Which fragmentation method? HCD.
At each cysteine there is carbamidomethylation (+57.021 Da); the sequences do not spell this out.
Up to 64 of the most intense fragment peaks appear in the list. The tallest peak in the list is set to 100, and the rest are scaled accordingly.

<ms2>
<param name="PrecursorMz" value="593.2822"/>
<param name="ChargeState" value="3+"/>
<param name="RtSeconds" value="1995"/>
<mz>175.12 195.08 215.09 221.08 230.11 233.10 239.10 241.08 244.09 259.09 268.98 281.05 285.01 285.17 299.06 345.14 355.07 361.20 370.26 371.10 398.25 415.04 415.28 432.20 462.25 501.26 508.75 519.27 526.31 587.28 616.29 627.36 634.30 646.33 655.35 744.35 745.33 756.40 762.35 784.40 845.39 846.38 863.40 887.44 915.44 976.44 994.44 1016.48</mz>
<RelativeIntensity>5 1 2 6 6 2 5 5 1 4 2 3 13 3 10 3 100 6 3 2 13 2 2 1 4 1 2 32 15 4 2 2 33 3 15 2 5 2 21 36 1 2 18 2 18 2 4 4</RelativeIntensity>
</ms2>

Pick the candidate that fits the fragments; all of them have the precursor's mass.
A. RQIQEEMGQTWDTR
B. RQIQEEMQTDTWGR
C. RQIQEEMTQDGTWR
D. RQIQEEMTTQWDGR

C. The b and y ions that match come to 10 for A, 12 for B, 17 for C and 13 for D.

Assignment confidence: 0.99
Fragment annotation:
175.12	y1
361.20	y2
462.25	y3
519.27	y4
634.30	y5
762.35	y6
863.40	y7
432.20	y7 2+
994.44	y8
285.17	b2
398.25	b3
526.31	b4
655.35	b5
784.40	b6
915.44	b7
1016.48	b8
508.75	b8 2+
501.26	y4-H2O
616.29	y5-H2O
744.35	y6-H2O
745.33	y6-NH3
845.39	y7-H2O
846.38	y7-NH3
976.44	y8-H2O
370.26	a3
627.36	a5
756.40	a6
887.44	a7
587.28	precursor-H2O 3+
215.09	MT-H2O internal
230.11	TQ internal
233.10	MT internal
241.08	EE-H2O internal
244.09	QD internal
259.09	EE internal
345.14	TQD internal